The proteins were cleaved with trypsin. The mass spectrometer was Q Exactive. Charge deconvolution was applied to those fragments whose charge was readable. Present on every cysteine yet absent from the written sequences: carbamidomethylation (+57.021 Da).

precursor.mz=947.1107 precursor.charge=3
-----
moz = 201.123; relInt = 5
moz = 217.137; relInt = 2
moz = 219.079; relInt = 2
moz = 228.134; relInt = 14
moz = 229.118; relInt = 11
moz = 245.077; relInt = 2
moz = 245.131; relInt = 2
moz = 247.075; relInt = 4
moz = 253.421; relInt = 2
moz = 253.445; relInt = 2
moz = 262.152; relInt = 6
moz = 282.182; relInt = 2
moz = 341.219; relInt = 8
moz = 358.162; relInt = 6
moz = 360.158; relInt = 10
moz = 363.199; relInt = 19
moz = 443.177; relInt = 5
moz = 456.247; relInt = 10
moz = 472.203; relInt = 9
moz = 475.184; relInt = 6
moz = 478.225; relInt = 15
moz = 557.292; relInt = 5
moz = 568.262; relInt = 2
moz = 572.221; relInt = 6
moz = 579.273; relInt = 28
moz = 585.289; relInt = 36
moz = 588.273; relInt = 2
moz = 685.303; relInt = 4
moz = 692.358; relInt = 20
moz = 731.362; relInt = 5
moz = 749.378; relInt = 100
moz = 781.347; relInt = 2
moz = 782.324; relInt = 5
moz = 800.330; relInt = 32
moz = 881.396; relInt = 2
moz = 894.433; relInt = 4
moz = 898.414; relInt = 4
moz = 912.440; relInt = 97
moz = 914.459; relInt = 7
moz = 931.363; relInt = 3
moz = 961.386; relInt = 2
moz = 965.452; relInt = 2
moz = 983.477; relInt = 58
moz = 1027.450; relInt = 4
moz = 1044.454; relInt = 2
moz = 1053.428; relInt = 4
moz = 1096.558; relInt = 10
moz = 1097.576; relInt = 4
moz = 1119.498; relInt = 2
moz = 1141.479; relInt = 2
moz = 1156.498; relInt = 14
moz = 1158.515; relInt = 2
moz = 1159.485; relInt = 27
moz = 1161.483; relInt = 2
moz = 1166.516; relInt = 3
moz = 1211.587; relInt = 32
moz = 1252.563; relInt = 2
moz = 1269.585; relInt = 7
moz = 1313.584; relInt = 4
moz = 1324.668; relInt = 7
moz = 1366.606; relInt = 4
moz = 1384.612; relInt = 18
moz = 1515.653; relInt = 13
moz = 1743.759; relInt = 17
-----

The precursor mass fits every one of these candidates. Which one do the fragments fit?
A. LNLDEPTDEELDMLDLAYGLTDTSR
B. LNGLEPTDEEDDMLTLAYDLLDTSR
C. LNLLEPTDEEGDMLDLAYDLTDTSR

The answer is A.

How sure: 99%
Labelled peaks: int(LD-CO) at 201.123 | int(ML-CO) at 217.137 | int(DM-CO) at 219.079 | b2 at 228.134 | int(LD) at 229.118 | int(DE) at 245.077 | int(ML) at 245.131 | int(DM) at 247.075 | y2 at 262.152 | b3 at 341.219 | int(LDE) at 358.162 | int(LDM) at 360.158 | y3 at 363.199 | int(DEPT) at 443.177 | b4 at 456.247 | int(NLDE) at 472.203 | int(DMLD) at 475.184 | y4 at 478.225 | a5 at 557.292 | b5-NH3 at 568.262 | int(PTDEE) at 572.221 | y5 at 579.273 | b5 at 585.289 | int(PTDEEL) at 685.303 | y6 at 692.358 | y7-H2O at 731.362 | y7 at 749.378 | b8-NH3 at 881.396 | y8-H2O at 894.433 | b8 at 898.414 | y8 at 912.440 | y9 at 983.477 | b9 at 1027.450 | y10 at 1096.558 | y20-NH3++ at 1119.498 | b10 at 1156.498 | y11 at 1211.587 | b11-NH3 at 1252.563 | b11 at 1269.585 | y12 at 1324.668 | b12-H2O at 1366.606 | b12 at 1384.612 | b13 at 1515.653 | b15 at 1743.759